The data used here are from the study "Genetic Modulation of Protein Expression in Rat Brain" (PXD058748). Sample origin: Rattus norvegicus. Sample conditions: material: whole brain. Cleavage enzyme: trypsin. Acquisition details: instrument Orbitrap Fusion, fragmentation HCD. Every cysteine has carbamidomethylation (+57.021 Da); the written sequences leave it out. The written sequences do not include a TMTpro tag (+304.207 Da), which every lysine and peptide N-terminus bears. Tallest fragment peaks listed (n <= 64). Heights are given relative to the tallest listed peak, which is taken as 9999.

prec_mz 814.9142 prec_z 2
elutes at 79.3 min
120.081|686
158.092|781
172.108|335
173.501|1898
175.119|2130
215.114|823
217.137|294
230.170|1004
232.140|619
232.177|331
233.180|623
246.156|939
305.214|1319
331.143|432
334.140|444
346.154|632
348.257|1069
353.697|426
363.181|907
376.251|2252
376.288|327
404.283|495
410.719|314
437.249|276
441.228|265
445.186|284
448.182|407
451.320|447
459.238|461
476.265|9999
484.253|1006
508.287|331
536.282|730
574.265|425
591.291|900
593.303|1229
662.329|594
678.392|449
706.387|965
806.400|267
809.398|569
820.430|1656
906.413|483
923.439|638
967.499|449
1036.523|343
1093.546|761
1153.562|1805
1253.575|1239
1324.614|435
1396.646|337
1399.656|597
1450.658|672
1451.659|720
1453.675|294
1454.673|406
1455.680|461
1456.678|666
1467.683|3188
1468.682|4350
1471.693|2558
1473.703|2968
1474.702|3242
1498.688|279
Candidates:
* ACGLNFADLMGR: near certain
Elemental formula: C63[13C]7H114N18[15N]2O20S2
Calculated monoisotopic mass: 1627.8135 Da
Bonds covered: 11 of 11
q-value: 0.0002
Source protein: Synaptic vesicle membrane protein VAT-1 homolog (Vat1, Q3MIE4)
Residues: 96-107
Organism: Rattus norvegicus
Neutral mass: 1627.814 Da
Peak identities:
120.081 → imm. F
158.092 → y1-NH3
175.119 → y1
215.114 → y2-NH3
232.140 → y2
305.214 → intact tag
331.143 → int CGL
334.140 → int FAD
346.154 → y3-NH3
348.257 → a1
363.181 → y3
376.251 → b1
445.186 → int CGLN
448.182 → int NFAD
459.238 → y4-NH3
476.265 → y4
508.287 → a2
536.282 → b2
574.265 → y5-NH3
591.291 → y5
593.303 → b3
662.329 → y6
678.392 → a4
706.387 → b4
806.400 → precursor-NH3++
809.398 → y7
820.430 → b5
906.413 → y8-NH3
923.439 → y8
967.499 → b6
1036.523 → y9
1093.546 → y10
1153.562 → b8
1253.575 → y11